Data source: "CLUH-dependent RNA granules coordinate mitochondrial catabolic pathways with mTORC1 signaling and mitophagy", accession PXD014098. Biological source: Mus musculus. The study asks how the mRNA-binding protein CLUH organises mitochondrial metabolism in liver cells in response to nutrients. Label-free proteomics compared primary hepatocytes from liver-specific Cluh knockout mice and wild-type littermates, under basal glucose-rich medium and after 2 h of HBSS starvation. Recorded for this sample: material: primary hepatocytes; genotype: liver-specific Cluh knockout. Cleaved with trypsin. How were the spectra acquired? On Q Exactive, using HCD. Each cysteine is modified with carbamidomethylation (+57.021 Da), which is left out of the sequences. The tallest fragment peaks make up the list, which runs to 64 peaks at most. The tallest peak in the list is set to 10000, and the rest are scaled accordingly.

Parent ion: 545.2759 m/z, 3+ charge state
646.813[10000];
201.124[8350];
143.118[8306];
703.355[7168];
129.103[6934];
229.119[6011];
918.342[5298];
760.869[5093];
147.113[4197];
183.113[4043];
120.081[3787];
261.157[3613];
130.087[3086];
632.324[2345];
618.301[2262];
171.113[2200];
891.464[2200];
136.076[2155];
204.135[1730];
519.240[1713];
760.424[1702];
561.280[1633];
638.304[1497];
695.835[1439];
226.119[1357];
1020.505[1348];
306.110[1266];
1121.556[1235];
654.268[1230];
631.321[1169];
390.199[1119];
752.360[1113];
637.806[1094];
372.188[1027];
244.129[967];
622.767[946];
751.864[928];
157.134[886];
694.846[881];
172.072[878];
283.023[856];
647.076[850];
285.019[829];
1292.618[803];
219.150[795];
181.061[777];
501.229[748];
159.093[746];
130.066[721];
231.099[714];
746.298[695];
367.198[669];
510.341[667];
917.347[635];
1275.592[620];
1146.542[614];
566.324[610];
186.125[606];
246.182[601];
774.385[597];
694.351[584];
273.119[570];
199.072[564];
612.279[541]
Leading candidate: LDIGNTEMKLEENK (very high)
Mods: none | Molecular formula: C68H116N18O26S | Calculated mass: 1632.8029 Da | Mass error: +1.8 ppm | Share of listed intensity explained: 71% | Cleavages seen: 13 of 13 | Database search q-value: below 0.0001 | From protein: B-cell receptor-associated protein 31 (Bcap31, Q61335) | Precursor neutral mass: 1632.806 Da
Marked peaks: 129.103 y1-H2O; 130.087 y1-NH3; 143.118 int IG-CO; 147.113 y1; 171.113 int IG; 172.072 int GN; 201.124 a2; 229.119 b2; 231.099 int TE; 244.129 y2-NH3; 261.157 y2; 273.119 int GNT; 372.188 y3-H2O; 390.199 y3; 501.229 y4-H2O; 519.240 y4; 561.280 y9 2+; 618.301 y10 2+; 632.324 y5; 637.806 y11-H2O 2+; 638.304 y11-NH3 2+; 646.813 y11 2+; 694.351 y12-H2O 2+; 694.846 y12-NH3 2+; 703.355 y12 2+; 751.864 y13-H2O 2+; 752.360 y13-NH3 2+; 760.424 y6; 760.869 y13 2+; 891.464 y7; 1020.505 y8; 1121.556 y9; 1275.592 y11-NH3; 1292.618 y11